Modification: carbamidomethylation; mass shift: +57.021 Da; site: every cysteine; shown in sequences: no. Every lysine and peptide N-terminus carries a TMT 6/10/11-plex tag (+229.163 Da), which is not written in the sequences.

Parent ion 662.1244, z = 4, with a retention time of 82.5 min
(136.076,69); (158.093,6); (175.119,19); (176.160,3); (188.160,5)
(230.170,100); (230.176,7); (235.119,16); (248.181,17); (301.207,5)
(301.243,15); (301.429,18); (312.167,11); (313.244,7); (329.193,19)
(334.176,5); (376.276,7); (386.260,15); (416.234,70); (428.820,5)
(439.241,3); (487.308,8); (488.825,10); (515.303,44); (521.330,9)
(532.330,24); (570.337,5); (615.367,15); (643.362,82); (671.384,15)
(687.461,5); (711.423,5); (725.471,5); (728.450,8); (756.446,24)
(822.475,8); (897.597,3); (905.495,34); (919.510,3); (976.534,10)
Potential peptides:
- ADVQLYGMIYKPHTLQPGR, 99%
Chemical formula: C115[13C]8H195N29[15N]2O31S; Monoisotopic mass: 2644.4565 Da; Explained intensity: 79%; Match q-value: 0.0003; Taxon: Mus musculus; Observed mass: 2644.468 Da; Stretches of unproven order: M8-K11, P12-H13, L15-Q16, P17-G18
Peak assignments:
230.170 → whole tag
643.362 → b4
416.234 → b2
136.076 → Y immonium
515.303 → b3
905.495 → y8
756.446 → b5
175.119 → y1
329.193 → y3
235.119 → internal PH
615.367 → a4
671.384 → y6
312.167 → y3-NH3
976.534 → b7
521.330 → internal YK
487.308 → a3
728.450 → a5
158.093 → y1-NH3
570.337 → y5
301.207 → b1
334.176 → internal LYG
919.510 → b6
439.241 → y4-H2O

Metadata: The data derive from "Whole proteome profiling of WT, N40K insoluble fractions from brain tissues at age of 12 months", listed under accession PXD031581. Species: Mus musculus. The sample was digested using trypsin. The instrument was Q Exactive HF, and the fragmentation method was HCD.